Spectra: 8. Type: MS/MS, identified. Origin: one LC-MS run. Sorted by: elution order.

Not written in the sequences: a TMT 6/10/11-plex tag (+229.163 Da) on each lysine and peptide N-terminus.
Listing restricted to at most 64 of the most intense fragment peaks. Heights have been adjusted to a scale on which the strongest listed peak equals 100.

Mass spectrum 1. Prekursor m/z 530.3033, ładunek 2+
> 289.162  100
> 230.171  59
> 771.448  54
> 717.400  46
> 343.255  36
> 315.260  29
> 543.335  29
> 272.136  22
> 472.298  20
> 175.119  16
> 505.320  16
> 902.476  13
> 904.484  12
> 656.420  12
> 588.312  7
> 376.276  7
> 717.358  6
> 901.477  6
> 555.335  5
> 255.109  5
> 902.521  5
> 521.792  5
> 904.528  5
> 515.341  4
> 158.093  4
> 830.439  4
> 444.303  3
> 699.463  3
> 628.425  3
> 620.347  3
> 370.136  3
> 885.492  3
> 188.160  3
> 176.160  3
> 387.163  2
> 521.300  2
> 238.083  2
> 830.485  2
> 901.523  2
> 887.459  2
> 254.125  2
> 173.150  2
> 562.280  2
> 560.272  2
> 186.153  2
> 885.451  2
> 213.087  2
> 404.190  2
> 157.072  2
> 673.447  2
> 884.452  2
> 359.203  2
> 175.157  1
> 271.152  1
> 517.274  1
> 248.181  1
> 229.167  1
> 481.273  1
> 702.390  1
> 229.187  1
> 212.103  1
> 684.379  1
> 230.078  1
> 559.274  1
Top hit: LEAIDNR
Probability correct: 0.99
Alternatives: none found
Chemical formula: C42[13C]4H79N12[15N]O15 | Error: -0.3 ppm | Observed mass: 1058.592 Da
Peak annotations: 158.093 [y1-NH3+], 175.119 [y1+], 230.078 [int(DN)], 230.171 [cleaved tag], 271.152 [y2-H2O+], 272.136 [y2-NH3+], 289.162 [y2+], 315.260 [a1+], 343.255 [b1+], 387.163 [y3-NH3+], 404.190 [y3+], 444.303 [a2+], 472.298 [b2+], 515.341 [a3+], 517.274 [y4+], 521.300 [precursor-H2O++], 521.792 [precursor-NH3++], 543.335 [b3+], 588.312 [y5+], 628.425 [a4+], 656.420 [b4+], 717.358 [y6+], 771.448 [b5+], 885.492 [b6+]

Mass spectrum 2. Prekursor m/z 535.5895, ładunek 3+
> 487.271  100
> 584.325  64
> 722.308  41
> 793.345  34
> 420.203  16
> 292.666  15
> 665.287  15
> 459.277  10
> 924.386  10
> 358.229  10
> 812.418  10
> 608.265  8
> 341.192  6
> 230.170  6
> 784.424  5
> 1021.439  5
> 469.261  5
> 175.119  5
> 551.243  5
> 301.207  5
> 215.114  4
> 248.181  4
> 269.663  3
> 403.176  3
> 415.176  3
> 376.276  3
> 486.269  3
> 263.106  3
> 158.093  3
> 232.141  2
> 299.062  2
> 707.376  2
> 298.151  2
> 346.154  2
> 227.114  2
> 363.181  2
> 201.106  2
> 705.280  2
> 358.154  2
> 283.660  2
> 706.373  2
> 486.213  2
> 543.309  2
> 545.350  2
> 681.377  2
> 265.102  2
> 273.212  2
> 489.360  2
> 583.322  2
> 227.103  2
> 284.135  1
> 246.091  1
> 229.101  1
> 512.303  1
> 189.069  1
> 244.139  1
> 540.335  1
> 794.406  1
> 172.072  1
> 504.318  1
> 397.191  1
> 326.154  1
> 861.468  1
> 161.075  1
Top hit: AGEPPMAGGGMGMGR
Probability correct: 0.99
Alternatives: none found
Chemical formula: C62[13C]4H110N19[15N]O20S3 | Error: -0.3 ppm | Observed mass: 1603.747 Da
Peak annotations: 158.093 [y1-NH3+], 161.075 [int(GM-CO)], 172.072 [int(GGG)], 175.119 [y1+], 189.069 [int(GM)], 201.106 [int(PM-CO)], 215.114 [y2-NH3+], 227.103 [int(EP)], 229.101 [int(PM)], 230.170 [cleaved tag], 232.141 [y2+], 246.091 [int(GGM)], 273.212 [a1+], 301.207 [b1+], 326.154 [int(PPM)], 346.154 [y3-NH3+], 358.229 [b2+], 363.181 [y3+], 397.191 [int(PPMA)], 403.176 [y4-NH3+], 420.203 [y4+], 459.277 [a3+], 469.261 [b3-H2O+], 487.271 [b3+], 551.243 [y5+], 584.325 [b4+], 608.265 [y6+], 665.287 [y7+], 681.377 [b5+], 705.280 [y8-NH3+], 722.308 [y8+], 784.424 [a6+], 793.345 [y9+], 794.406 [b6-H2O+], 812.418 [b6+], 924.386 [y10+], 1021.439 [y11+]

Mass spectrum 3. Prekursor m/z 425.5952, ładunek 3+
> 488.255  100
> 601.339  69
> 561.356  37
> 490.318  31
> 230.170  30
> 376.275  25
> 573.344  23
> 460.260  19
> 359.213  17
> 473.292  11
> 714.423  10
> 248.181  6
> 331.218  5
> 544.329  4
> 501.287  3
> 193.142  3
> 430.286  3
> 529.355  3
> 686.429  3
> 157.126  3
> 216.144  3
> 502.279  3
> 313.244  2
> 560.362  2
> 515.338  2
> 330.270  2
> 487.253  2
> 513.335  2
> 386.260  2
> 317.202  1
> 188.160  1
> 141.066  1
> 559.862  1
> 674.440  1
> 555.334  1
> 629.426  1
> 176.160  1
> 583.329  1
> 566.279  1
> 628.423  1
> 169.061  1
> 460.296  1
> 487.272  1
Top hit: EELIANK
Probability correct: 0.99
Alternatives: none found
Chemical formula: C51[13C]8H101N11[15N]2O17 | Error: -0.8 ppm | Observed mass: 1273.764 Da
Peak annotations: 230.170 [cleaved tag], 331.218 [a1+], 359.213 [b1+], 376.275 [y1+], 460.260 [a2+], 473.292 [y2-NH3+], 488.255 [b2+], 490.318 [y2+], 544.329 [y3-NH3+], 561.356 [y3+], 573.344 [a3+], 583.329 [b3-H2O+], 601.339 [b3+], 674.440 [y4+], 686.429 [a4+], 714.423 [b4+]

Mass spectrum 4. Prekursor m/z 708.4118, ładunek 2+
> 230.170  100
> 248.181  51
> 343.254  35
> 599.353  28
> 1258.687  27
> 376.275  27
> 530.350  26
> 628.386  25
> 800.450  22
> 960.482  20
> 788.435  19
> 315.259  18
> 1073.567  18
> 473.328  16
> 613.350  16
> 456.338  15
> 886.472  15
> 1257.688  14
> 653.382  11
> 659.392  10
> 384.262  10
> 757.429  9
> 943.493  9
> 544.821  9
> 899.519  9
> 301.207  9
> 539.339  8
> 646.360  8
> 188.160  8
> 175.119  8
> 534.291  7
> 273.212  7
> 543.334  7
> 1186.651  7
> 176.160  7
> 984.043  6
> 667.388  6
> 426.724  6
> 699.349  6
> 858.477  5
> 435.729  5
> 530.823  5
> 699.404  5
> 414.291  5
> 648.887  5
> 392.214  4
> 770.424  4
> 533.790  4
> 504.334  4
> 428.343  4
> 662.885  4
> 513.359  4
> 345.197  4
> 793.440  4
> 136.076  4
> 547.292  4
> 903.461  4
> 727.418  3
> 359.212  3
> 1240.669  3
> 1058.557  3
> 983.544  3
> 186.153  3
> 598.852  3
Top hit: LIGDEEGPK
Probability correct: 0.99
Alternatives: none found
Chemical formula: C57[13C]8H108N12[15N]2O20 | Error: +1.2 ppm | Observed mass: 1414.809 Da
Peak annotations: 230.170 [cleaved tag], 315.259 [a1+], 343.254 [b1+], 376.275 [y1+], 428.343 [a2+], 456.338 [b2+], 473.328 [y2+], 513.359 [b3+], 530.350 [y3+], 628.386 [b4+], 659.392 [y4+], 699.404 [precursor-H2O++], 757.429 [b5+], 770.424 [y5-H2O+], 788.435 [y5+], 858.477 [a6+], 886.472 [b6+], 903.461 [y6+], 943.493 [b7+], 960.482 [y7+], 1073.567 [y8+]

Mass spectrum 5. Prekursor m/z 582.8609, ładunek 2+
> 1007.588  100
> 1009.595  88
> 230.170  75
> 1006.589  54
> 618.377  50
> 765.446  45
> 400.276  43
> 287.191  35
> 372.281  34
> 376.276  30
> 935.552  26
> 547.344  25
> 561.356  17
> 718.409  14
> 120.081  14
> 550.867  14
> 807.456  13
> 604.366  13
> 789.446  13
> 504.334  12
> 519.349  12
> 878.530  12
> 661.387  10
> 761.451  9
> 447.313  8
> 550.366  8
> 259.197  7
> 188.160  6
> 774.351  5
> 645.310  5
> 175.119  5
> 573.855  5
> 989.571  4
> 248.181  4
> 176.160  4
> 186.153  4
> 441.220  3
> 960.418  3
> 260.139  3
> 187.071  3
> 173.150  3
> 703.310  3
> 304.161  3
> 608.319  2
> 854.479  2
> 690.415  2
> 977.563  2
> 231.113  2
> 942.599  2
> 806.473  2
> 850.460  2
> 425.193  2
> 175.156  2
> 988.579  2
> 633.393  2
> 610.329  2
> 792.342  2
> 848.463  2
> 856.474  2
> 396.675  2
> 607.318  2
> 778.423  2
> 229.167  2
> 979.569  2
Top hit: GLFGGGAK
Probability correct: 0.99
Alternatives: none found
Chemical formula: C48[13C]8H91N11[15N]2O13 | Error: +0.4 ppm | Observed mass: 1163.707 Da
Peak annotations: 120.081 [immonium F], 230.170 [cleaved tag], 259.197 [a1+], 287.191 [b1+], 372.281 [a2+], 376.276 [y1+], 400.276 [b2+], 447.313 [y2+], 504.334 [y3+], 519.349 [a3+], 547.344 [b3+], 561.356 [y4+], 573.855 [precursor-H2O++], 604.366 [b4+], 618.377 [y5+], 633.393 [a5+], 661.387 [b5+], 690.415 [a6+], 718.409 [b6+], 761.451 [a7+], 765.446 [y6+], 789.446 [b7+], 878.530 [y7+]

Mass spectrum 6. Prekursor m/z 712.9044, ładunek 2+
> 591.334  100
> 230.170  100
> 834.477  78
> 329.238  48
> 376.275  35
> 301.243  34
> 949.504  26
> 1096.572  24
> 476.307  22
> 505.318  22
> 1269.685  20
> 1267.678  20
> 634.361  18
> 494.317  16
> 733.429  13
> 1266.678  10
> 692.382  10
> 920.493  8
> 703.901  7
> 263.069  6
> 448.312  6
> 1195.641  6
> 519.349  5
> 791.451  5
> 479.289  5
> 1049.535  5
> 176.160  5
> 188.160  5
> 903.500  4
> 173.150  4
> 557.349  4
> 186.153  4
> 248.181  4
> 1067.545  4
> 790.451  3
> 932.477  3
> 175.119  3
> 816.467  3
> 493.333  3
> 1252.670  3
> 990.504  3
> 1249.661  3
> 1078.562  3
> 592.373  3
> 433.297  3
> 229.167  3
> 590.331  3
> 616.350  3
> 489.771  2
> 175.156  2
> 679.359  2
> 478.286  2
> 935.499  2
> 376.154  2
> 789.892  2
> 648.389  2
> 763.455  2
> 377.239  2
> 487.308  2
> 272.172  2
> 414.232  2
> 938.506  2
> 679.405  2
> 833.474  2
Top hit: VFDTVEEK
Probability correct: 0.99
Alternatives: none found
Chemical formula: C59[13C]8H107N11[15N]2O20 | Error: -1.5 ppm | Observed mass: 1423.794 Da
Peak annotations: 230.170 [cleaved tag], 301.243 [a1+], 329.238 [b1+], 376.275 [y1+], 448.312 [a2+], 476.307 [b2+], 487.308 [y2-H2O+], 505.318 [y2+], 591.334 [b3+], 616.350 [y3-H2O+], 634.361 [y3+], 692.382 [b4+], 703.901 [precursor-H2O++], 733.429 [y4+], 763.455 [a5+], 791.451 [b5+], 816.467 [y5-H2O+], 834.477 [y5+], 920.493 [b6+], 932.477 [y6-NH3+], 949.504 [y6+], 1049.535 [b7+], 1078.562 [y7-H2O+], 1096.572 [y7+]

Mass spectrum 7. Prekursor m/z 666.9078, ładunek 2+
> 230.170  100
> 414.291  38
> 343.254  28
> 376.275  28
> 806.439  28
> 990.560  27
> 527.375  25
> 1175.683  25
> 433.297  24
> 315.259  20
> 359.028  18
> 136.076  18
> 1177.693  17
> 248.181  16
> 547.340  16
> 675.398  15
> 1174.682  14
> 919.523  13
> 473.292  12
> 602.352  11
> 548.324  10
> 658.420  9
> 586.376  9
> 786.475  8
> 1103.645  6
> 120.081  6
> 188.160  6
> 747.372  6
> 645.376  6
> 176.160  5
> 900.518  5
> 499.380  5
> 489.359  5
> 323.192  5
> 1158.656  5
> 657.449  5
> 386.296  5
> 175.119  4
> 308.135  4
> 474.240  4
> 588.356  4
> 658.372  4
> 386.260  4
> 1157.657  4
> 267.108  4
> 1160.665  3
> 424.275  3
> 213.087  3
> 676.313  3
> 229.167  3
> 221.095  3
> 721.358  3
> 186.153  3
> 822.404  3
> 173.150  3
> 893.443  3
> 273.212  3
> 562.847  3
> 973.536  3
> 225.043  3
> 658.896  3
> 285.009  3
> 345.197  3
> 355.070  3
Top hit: IAIMQNGK
Probability correct: 0.99
Alternatives: none found
Chemical formula: C53[13C]8H107N13[15N]2O15S | Error: +0.7 ppm | Observed mass: 1331.801 Da
Peak annotations: 230.170 [cleaved tag], 315.259 [a1+], 343.254 [b1+], 376.275 [y1+], 386.296 [a2+], 414.291 [b2+], 433.297 [y2+], 499.380 [a3+], 527.375 [b3+], 547.340 [y3+], 658.372 [y4-NH3+], 658.420 [b4+], 675.398 [y4+], 786.475 [b5+], 806.439 [y5+], 900.518 [b6+], 919.523 [y6+], 973.536 [y7-NH3+], 990.560 [y7+]

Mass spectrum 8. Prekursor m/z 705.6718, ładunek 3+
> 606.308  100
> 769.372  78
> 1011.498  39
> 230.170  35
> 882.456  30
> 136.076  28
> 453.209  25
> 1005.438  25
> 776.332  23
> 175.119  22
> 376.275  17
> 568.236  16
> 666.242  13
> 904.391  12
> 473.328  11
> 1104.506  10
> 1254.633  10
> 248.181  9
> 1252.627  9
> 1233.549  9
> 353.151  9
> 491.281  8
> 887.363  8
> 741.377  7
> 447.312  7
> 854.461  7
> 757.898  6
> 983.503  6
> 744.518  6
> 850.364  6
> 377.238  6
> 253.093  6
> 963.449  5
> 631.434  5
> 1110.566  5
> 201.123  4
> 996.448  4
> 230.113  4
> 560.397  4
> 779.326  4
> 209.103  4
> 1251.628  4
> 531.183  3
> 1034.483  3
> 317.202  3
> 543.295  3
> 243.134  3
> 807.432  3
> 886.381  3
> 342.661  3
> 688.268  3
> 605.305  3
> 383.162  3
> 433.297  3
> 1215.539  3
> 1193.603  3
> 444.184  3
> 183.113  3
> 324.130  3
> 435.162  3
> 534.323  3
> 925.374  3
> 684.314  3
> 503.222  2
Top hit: FNDYIEVTQAHDYDR
Probability correct: 0.99
Alternatives: none found
Chemical formula: C91[13C]4H136N23[15N]O31 | Error: +1.3 ppm | Observed mass: 2113.994 Da
Peak annotations: 136.076 [immonium Y], 175.119 [y1+], 183.113 [int(VT-H2O)], 201.123 [int(VT)], 209.103 [int(AH)], 230.113 [int(TQ)], 230.170 [cleaved tag], 243.134 [int(IE)], 253.093 [int(HD)], 324.130 [int(AHD)], 353.151 [y5++], 377.238 [b1+], 444.184 [y7-NH3++], 453.209 [y3+], 491.281 [b2+], 503.222 [y8++], 531.183 [int(HDYD)], 568.236 [y4+], 606.308 [b3+], 688.268 [y5-NH3+], 741.377 [a4+], 769.372 [b4+], 776.332 [y6+], 854.461 [a5+], 882.456 [b5+], 886.381 [y7-H2O+], 887.363 [y7-NH3+], 904.391 [y7+], 983.503 [a6+], 1005.438 [y8+], 1011.498 [b6+], 1104.506 [y9+], 1110.566 [b7+], 1193.603 [b8-H2O+], 1215.539 [y10-H2O+], 1233.549 [y10+]

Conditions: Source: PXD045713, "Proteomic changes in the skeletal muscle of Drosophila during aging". Source species: Drosophila melanogaster. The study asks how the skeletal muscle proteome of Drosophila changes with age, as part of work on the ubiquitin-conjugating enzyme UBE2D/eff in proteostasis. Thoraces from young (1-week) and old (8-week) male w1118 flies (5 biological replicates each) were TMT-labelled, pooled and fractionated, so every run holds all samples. The sample: run type: fraction series; strain: w1118; material: thorax (skeletal muscle), male; mixed conditions: age 1 week and 8 weeks; fraction: 12. The enzyme used for digestion was trypsin. The instrument in this experiment was Orbitrap Fusion; ions were fragmented by HCD.